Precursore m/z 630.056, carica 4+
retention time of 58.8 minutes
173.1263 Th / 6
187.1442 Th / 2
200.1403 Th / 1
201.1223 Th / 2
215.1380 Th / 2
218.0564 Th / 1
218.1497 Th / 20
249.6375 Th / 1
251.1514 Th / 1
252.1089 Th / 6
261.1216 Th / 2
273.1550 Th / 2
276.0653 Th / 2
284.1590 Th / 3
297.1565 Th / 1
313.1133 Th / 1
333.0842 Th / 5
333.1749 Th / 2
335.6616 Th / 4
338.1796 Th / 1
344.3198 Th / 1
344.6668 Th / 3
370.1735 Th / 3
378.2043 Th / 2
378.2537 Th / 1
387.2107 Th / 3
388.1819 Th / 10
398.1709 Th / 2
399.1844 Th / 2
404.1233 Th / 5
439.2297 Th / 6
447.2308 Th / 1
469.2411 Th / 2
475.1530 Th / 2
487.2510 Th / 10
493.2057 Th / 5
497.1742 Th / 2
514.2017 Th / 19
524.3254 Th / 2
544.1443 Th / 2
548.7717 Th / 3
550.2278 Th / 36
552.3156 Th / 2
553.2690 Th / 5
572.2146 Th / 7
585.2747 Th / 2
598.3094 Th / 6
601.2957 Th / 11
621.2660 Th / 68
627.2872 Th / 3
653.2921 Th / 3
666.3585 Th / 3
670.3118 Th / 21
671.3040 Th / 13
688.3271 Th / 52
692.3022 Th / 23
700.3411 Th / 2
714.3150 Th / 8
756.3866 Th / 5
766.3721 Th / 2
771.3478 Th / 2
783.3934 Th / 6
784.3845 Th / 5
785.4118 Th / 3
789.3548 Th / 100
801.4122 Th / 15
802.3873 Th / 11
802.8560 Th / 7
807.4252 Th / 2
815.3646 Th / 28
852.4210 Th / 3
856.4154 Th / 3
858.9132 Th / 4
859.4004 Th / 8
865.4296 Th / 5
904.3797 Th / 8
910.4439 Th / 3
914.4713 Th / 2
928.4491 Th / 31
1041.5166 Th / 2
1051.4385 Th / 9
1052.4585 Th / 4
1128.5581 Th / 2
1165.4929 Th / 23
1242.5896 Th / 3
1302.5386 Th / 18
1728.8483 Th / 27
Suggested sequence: SGKDVNSILTSIHNFDPAAGC[Carbamidomethyl]DAK
Match confidence: 0.99
Modifications: carbamidomethylation on C21 | Molecular formula: C106H169N31O38S | Matched intensity: 75% | Source protein: Glucoamylase (SMACR_06215, A0A8S8ZMJ2) | Residues: 315-338
Peak labels: 187.1442 (internal LT-CO), 200.1403 (y2-H2O), 201.1223 (y2-NH3), 215.1380 (internal LT), 218.1497 (y2), 251.1514 (internal IH), 252.1089 (internal HN), 273.1550 (b3), 276.0653 (internal C[Carbamidomethyl]D), 297.1565 (internal PAAG), 333.0842 (internal GC[Carbamidomethyl]D), 333.1749 (y3), 335.6616 (b7-H2O++), 338.1796 (internal SIH), 344.6668 (b7++), 370.1735 (b4-H2O), 388.1819 (b4), 404.1233 (internal AGC[Carbamidomethyl]D), 439.2297 (internal TSIH), 469.2411 (b5-H2O), 487.2510 (b5), 493.2057 (y4), 514.2017 (internal HNFD), 550.2278 (y5), 572.2146 (internal PAAGC[Carbamidomethyl]D), 601.2957 (b6), 621.2660 (y6), 670.3118 (b7-H2O), 671.3040 (b7-NH3), 688.3271 (b7), 692.3022 (y7), 771.3478 (y8-H2O), 783.3934 (b8-H2O), 784.3845 (b8-NH3), 789.3548 (y8), 801.4122 (b8), 807.4252 (b15++), 856.4154 (b16-NH3++), 858.9132 (y16++), 904.3797 (y9), 1051.4385 (y10), 1165.4929 (y11), 1302.5386 (y12), 1728.8483 (b16)

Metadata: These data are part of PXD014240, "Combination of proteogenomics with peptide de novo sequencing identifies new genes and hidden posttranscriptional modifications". In terms of species, the sample is from Sordaria macrospora. Recorded for this sample: strain: R19027 (wild type); genotype: wild type; genome: PRJNA391581; material: mycelium; time: 7 days; medium: BMM liquid medium; method: trypsin digestion, pH 8. The peptides come from proteins digested with trypsin.